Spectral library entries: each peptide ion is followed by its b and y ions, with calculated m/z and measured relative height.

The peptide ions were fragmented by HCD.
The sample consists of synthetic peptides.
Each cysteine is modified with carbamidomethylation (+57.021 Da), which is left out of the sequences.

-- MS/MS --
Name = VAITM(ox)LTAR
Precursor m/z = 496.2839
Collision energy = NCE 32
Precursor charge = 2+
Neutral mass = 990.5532
708.37 | 999 "y6+"
171.11 | 659 "b2+"
821.45 | 440 "y7+"
607.32 | 390 "y5+"
460.29 | 350 "y4+"
354.69 | 330 "y6++"
892.49 | 220 "y8+"
347.20 | 200 "y3+"
411.23 | 130 "y7++"
645.36 | 130 "b6+"
175.12 | 110 "y1+"
246.16 | 90 "y2+"
284.20 | 70 "b3+"
304.17 | 40 "y5++"
385.24 | 40 "b4+"
446.75 | 20 "y8++"
532.28 | 10 "b5+"

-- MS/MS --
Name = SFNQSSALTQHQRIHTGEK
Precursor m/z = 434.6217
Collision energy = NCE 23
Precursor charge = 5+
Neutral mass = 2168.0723
535.95 | 999 "y14+++"
506.94 | 929 "y13+++"
483.26 | 879 "y12+++"
434.22 | 769 "y4+"
445.57 | 599 "y11+++"
553.30 | 420 "y9++"
667.85 | 410 "y11++"
564.96 | 240 "y15+++"
724.39 | 190 "y12++"
235.11 | 180 "b2+"
617.33 | 170 "y10++"
484.77 | 140 "y8++"
349.15 | 80 "b3+"
147.11 | 70 "y1+"
564.24 | 70 "b5+"
759.91 | 30 "y13++"
369.20 | 20 "y9+++"

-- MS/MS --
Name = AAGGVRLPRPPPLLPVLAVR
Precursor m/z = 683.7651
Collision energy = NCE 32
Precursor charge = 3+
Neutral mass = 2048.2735
439.77 | 999 "b9++"
888.55 | 779 "b18++"
654.43 | 599 "y6+"
938.09 | 549 "b19++"
175.12 | 529 "y1+"
796.49 | 500 "b16++"
1171.76 | 500 "y11+"
586.38 | 390 "y11++"
537.86 | 340 "y10++"
853.04 | 330 "b17++"
698.43 | 300 "b14++"
878.53 | 290 "b9+"
977.65 | 290 "y9+"
712.96 | 280 "y13++"
769.50 | 220 "y14++"
641.89 | 180 "b13++"
625.38 | 160 "b7+"
327.72 | 120 "y6++"
1074.70 | 120 "y10+"
512.29 | 110 "b6+"
767.51 | 110 "y7+"
143.08 | 100 "b2+"
880.60 | 100 "y8+"
664.43 | 80 "y12++"